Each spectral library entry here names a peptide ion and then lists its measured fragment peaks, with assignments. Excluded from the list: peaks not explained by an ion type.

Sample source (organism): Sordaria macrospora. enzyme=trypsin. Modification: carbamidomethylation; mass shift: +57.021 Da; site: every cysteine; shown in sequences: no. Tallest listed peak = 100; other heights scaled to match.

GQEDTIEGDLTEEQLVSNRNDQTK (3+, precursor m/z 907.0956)
248.160 3 y2
298.103 4 b3-NH3
315.130 6 b3
328.113 5 EDT-H2O internal
346.125 3 EDT internal
359.193 3 y3-NH3
376.218 5 y3
413.134 6 b4-NH3
430.157 4 b4
513.201 2 b5-H2O
531.204 6 b5
626.279 3 b6-H2O
627.264 4 b6-NH3
644.297 2 b6
875.436 6 y7
945.448 7 y16++
962.464 24 y8
973.981 18 y17++
1044.518 2 y9-NH3
1061.536 13 y9
1095.046 6 y19++
1174.623 8 y10
1203.079 2 y21++
1267.597 4 y22++
1285.649 3 y11-NH3
1302.666 7 y11
1431.720 8 y12
1560.770 7 y13
1661.817 17 y14
1774.890 19 y15
1889.929 8 y16
1929.921 6 y17-NH3
2057.978 31 y18-H2O
2075.983 100 y18
2171.069 6 y19-H2O
2387.146 11 y21-H2O
2516.173 16 y22-H2O
Estimated probability: 99%